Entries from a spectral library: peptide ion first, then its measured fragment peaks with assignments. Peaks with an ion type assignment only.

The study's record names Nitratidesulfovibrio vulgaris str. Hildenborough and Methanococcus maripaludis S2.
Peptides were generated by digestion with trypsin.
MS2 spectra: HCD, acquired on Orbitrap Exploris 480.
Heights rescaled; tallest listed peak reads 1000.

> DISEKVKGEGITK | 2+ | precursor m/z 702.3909
<pre>
	(129.102, 434) (y1-H2O+)
	(130.087, 88) (y1-NH3+)
	(147.113, 272) (y1+)
	(201.125, 602) (a2+)
	(229.118, 303) (b2+)
	(230.150, 59) (y2-H2O+)
	(248.161, 542) (y2+)
	(258.145, 63) (int. EK)
	(298.141, 91) (b3-H2O+)
	(315.166, 205) (int. KGE)
	(316.152, 148) (b3+)
	(345.177, 79) (int. SEK)
	(414.235, 364) (int. VKGE)
	(418.265, 156) (y4+)
	(427.184, 126) (b4-H2O+)
	(445.195, 78) (b4+)
	(480.299, 201) (y9++)
	(485.307, 70) (int. EKVK)
	(544.819, 150) (y10++)
	(573.289, 87) (b5+)
	(579.332, 69) (y11-H2O++)
	(586.319, 70) (y6-H2O+)
	(588.336, 1000) (y11++)
	(604.332, 403) (y6+)
	(644.877, 550) (y12++)
	(654.351, 63) (b6-H2O+)
	(672.356, 377) (b6+)
	(693.388, 462) (parent-H2O++)
	(732.426, 439) (y7+)
	(800.453, 86) (b7+)
	(831.489, 457) (y8+)
	(857.477, 62) (b8+)
	(959.588, 282) (y9+)
	(986.525, 88) (b9+)
	(1088.633, 111) (y10+)
	(1156.627, 315) (b11+)
	(1175.674, 339) (y11+)
	(1257.671, 109) (b12+)
</pre>
Confidence: confident, 99%